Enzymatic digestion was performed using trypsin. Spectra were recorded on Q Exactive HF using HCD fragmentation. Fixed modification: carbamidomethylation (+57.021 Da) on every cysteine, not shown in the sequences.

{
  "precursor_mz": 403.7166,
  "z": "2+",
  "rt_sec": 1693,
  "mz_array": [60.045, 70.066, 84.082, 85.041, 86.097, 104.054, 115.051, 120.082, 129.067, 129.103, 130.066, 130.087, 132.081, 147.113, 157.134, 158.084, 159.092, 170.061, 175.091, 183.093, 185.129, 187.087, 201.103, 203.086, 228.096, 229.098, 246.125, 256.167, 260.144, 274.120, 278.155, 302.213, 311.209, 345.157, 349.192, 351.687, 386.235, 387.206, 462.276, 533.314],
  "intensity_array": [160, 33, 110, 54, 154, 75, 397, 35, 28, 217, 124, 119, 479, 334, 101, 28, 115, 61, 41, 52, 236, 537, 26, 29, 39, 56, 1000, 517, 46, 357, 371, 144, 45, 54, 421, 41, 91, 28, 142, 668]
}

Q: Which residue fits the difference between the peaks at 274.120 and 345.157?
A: The spacing of 71.037 matches alanine (A), whose residue mass is 71.037.

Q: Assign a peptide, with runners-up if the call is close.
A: {"SWAIAMK": "confident, 99%"}

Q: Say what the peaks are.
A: 60.045 is a1+, 84.082 is immonium K-NH3, 86.097 is immonium L/I, 104.054 is immonium M, 129.103 is y1-H2O+, 130.087 is y1-NH3+, 147.113 is y1+, 157.134 is internal AI-CO, 159.092 is immonium W, 175.091 is internal AM-CO, 185.129 is internal AI, 203.086 is internal AM, 246.125 is a2+, 256.167 is internal AIA, 260.144 is y2-H2O+, 274.120 is b2+, 278.155 is y2+, 345.157 is b3+, 349.192 is y3+, 351.687 is y6-NH3++, 387.206 is internal AIAM, 462.276 is y4+, 533.314 is y5+

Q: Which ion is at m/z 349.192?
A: Assignment for m/z 349.192: y3+, i.e. the last 3 residues (AMK), charge 1+.

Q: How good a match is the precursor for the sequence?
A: The calculated m/z equals 403.7151; accordingly, the error equals +3.7 ppm.

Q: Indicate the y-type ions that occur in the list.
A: y1, y2, y3, y4 and y5.

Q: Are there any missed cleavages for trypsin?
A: None present.